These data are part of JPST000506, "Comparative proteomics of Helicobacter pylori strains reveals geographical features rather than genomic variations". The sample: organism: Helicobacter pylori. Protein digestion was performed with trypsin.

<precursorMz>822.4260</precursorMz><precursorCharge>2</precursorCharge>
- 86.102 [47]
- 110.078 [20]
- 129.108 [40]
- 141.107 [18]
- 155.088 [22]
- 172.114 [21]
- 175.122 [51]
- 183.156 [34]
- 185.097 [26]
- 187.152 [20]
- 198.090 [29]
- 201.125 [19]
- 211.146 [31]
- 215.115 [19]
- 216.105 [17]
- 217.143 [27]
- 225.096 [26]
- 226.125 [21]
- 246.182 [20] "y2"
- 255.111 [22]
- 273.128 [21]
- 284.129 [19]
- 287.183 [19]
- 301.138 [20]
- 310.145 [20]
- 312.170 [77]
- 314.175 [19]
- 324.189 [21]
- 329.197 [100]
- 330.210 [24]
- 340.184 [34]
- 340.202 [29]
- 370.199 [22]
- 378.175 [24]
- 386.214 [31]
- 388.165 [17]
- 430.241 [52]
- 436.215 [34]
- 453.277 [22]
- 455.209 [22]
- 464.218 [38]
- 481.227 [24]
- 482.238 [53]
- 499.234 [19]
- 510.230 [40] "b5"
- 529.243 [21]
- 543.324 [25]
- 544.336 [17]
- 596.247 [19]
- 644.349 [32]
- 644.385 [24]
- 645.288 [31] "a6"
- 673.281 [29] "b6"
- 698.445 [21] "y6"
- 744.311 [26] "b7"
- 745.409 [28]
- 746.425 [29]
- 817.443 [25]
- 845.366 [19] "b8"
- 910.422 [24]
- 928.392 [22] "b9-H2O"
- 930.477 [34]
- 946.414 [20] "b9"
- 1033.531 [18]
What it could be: {"GLDSHYATTPIEIVK": "likely", "GLDSHYATTPVEIIK": "unlikely"}
Precursor neutral mass: 1642.837 Da